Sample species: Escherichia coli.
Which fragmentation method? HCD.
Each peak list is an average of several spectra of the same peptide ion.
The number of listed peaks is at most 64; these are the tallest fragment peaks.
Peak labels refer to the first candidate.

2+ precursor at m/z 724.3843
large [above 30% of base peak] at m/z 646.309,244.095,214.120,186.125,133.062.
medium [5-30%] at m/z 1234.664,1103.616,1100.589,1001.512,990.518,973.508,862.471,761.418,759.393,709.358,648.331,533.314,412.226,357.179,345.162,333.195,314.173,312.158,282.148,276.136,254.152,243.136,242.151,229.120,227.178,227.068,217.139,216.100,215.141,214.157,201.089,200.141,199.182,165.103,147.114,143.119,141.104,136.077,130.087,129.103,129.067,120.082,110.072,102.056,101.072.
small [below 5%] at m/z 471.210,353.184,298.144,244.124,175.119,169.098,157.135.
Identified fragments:
ion	m/z
imm. Q	101.072
y1-18	129.103
y1-17	130.087
y1	147.114
a2	186.125
b2	214.120
y2	333.195
b3	345.162
y4	533.314
y5	648.331
y6	761.418
y7	862.471
y8-17	973.508
y8	990.518
y9	1103.616
y10	1234.664
Peptide: [+57.0215]-GVMLQTLDSLWK
Conf.: 98%
Protein match: Protein translocase subunit SecA (secA, P10408)